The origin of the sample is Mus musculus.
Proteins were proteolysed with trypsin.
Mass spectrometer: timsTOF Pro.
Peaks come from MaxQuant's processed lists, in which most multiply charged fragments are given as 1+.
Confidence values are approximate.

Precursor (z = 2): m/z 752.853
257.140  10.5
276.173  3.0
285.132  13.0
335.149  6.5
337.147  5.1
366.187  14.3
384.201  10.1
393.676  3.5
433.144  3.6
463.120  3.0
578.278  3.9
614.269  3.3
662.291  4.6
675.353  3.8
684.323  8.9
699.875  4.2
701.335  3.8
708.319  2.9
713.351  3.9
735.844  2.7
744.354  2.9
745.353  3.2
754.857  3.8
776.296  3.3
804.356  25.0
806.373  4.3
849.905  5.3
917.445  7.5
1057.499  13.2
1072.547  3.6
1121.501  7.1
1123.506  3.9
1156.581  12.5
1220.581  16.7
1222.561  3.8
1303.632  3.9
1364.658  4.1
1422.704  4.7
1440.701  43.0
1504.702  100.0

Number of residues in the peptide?
Peptide length = 12 residues.

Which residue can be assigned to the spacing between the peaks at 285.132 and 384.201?
A gap of 99.069 fits valine (V), residue mass 99.068.

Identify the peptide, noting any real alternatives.
1. HFVGM(ox)LPEKDC(cam)R 99%

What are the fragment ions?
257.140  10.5 a2
276.173  3.0 ?
285.132  13.0 b2
335.149  6.5 y2
337.147  5.1 ?
366.187  14.3 b3-H2O
384.201  10.1 b3
393.676  3.5 y6-H2O++
433.144  3.6 y3-NH3
463.120  3.0 ?
578.278  3.9 y4
614.269  3.3 ?
662.291  4.6 ?
675.353  3.8 ?
684.323  8.9 y11++
699.875  4.2 ?
701.335  3.8 b6
708.319  2.9 ?
713.351  3.9 ?
735.844  2.7 ?
744.354  2.9 precursor-NH3++
745.353  3.2 ?
754.857  3.8 ?
776.296  3.3 ?
804.356  25.0 y6
806.373  4.3 ?
849.905  5.3 ?
917.445  7.5 y7
1057.499  13.2 y9-CH4SO
1072.547  3.6 ?
1121.501  7.1 y9
1123.506  3.9 ?
1156.581  12.5 ?
1220.581  16.7 y10
1222.561  3.8 ?
1303.632  3.9 y11-CH4SO
1364.658  4.1 ?
1422.704  4.7 ?
1440.701  43.0 ?
1504.702  100.0 precursor

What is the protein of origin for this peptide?
Destrin (Dstn, Q9R0P5), residues 70 to 81.

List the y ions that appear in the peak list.
y2, y4, y6, y7, y9, y10 and y11.

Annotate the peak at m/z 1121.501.
The peak at m/z 1121.501 is the ion y9, which here means the last 9 residues (GMLPEKDCR), charge 1+.